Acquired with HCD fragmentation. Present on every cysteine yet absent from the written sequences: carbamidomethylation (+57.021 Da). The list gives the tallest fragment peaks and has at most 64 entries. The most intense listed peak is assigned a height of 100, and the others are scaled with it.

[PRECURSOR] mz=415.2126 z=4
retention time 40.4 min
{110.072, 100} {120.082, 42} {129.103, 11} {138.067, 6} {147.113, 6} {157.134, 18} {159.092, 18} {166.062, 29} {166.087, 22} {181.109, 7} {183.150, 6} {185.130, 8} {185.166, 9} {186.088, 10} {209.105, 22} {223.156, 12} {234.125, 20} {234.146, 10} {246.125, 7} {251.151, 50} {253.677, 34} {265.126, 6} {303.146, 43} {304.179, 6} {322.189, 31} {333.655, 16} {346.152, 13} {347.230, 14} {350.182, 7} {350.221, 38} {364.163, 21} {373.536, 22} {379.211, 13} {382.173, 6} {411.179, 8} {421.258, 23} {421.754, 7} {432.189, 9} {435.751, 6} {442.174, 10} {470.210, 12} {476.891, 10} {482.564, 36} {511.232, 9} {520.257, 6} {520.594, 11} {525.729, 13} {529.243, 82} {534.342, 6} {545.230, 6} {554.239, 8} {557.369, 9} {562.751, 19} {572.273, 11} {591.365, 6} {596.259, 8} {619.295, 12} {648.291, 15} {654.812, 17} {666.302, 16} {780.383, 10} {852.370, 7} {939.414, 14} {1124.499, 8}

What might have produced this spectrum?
{"VIHALGQSWHPEHF": "99%"}

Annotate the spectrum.
166.09 → y1
303.15 → y2
432.19 → y3
529.24 → y4
265.13 → y4^2
666.30 → y5
333.66 → y5^2
939.41 → y7
470.21 → y7^2
1124.50 → y9
562.75 → y9^2
619.30 → y10^2
654.81 → y11^2
482.56 → y12^3
520.26 → y13^3
350.22 → b3
421.26 → b4
534.34 → b5
591.37 → b6
511.23 → y4-H2O
648.29 → y5-H2O
525.73 → y8-NH3^2
554.24 → y9-NH3^2
185.17 → a2
157.13 → internal AL-CO
181.11 → internal HA-CO
185.13 → internal AL
186.09 → internal GQ
209.11 → internal HA
223.16 → internal IH-CO
251.15 → internal IH
322.19 → internal IHA
346.15 → internal HPE-H2O
364.16 → internal HPE
379.21 → internal HALG
411.18 → internal SWH
110.07 → immonium H
120.08 → immonium F
159.09 → immonium W
520.59 → y13^3 iso1

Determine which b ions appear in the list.
b3, b4, b5 and b6.